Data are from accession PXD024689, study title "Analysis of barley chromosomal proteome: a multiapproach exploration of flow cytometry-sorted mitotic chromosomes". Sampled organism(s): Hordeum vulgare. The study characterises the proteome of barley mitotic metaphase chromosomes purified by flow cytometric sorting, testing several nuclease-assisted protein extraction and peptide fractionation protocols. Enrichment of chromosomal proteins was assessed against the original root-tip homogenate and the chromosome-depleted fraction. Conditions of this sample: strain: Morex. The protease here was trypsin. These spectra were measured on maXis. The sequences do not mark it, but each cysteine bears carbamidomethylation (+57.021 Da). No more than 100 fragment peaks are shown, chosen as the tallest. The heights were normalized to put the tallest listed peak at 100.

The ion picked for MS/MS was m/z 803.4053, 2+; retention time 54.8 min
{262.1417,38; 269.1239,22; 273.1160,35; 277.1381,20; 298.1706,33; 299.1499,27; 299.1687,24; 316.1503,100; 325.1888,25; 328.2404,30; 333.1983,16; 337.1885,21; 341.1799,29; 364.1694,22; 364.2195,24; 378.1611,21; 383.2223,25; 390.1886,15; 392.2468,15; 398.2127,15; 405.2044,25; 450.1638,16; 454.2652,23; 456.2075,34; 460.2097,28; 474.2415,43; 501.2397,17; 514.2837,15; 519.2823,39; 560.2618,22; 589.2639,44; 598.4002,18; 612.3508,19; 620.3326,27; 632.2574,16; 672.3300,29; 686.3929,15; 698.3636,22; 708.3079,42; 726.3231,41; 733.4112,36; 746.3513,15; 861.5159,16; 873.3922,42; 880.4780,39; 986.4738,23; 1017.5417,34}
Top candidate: SLDWSHFLTGSLDK
Confidence in the match: high
Molecular formula: C73H108N18O23; Monoisotopic mass: 1604.7835 Da; Error: +7.8 ppm; Explained intensity: 39%; Backbone bonds with an ion: 7 of 13; From protein: Eukaryotic translation initiation factor 3 subunit I (LOC123448541, F2CRB4); Position in protein: 200-213; Taxon: Hordeum vulgare; Measured neutral mass: 1604.796 Da; Residues the ladder does not order: S1-D3, W4-S5, G10-L12, D13-K14
Explained peaks: 316.1503 (b3), 589.2639 (b5), 708.3079 (b6-18), 873.3922 (b7), 726.3231 (b6), 519.2823 (y5), 880.4780 (y8), 262.1417 (y2), 733.4112 (y7), 1017.5417 (y9), 620.3326 (y6), 986.4738 (b8)